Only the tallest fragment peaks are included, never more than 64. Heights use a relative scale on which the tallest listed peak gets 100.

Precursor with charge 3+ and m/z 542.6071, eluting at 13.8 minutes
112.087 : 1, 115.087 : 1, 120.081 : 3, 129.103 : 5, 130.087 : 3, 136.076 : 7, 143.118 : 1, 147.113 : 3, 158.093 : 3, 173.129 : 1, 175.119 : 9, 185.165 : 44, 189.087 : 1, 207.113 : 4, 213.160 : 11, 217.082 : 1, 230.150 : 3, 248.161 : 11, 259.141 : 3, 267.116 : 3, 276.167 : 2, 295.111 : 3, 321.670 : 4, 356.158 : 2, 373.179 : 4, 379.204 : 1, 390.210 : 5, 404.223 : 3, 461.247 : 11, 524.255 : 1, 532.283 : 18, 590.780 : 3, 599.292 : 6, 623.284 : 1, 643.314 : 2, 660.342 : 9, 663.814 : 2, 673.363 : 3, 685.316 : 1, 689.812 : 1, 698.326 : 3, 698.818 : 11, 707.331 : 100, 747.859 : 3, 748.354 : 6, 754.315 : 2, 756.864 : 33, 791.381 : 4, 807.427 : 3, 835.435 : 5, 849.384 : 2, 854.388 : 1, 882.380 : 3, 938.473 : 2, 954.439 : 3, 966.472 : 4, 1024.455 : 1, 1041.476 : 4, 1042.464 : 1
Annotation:
112.09 → R-NH3 immonium
136.08 → Y immonium
158.09 → y1-NH3
175.12 → y1
185.17 → a2
189.09 → SE-CO internal
213.16 → b2
217.08 → SE internal
259.14 → y2-NH3
267.12 → YM-CO internal
276.17 → y2
295.11 → YM internal
321.67 → y6-H2O++
373.18 → y3-NH3
390.21 → y3
461.25 → y4
532.28 → y5
590.78 → y10-NH3++
599.29 → y10++
643.31 → y6-NH3
660.34 → y6
663.81 → y11++
698.33 → y12-H2O++
698.82 → y12-NH3++
707.33 → y12++
747.86 → y13-H2O++
748.35 → y13-NH3++
756.86 → y13++
791.38 → y7
835.44 → b7
938.47 → a8
954.44 → y8
966.47 → b8
1024.46 → y9-NH3
1041.48 → y9
Putative IDs:
1. IVSERSYMQAANTR, probability 0.99
Matched intensity: 85%
Bonds covered: 13 of 13
Protein match: SGNH/GDSL hydrolase family protein (MXAN_0133, Q1DG08)
Location: 108-121
Organism: Myxococcus xanthus
Order not fixed by the main ion series: none

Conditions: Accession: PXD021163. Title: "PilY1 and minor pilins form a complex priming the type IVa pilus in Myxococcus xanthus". Sampled organism(s): Myxococcus xanthus DK 1622. Experimental condition: strain: DK1622 derivative. Enzymatic digestion was performed using trypsin. What were the spectra measured on? Q Exactive.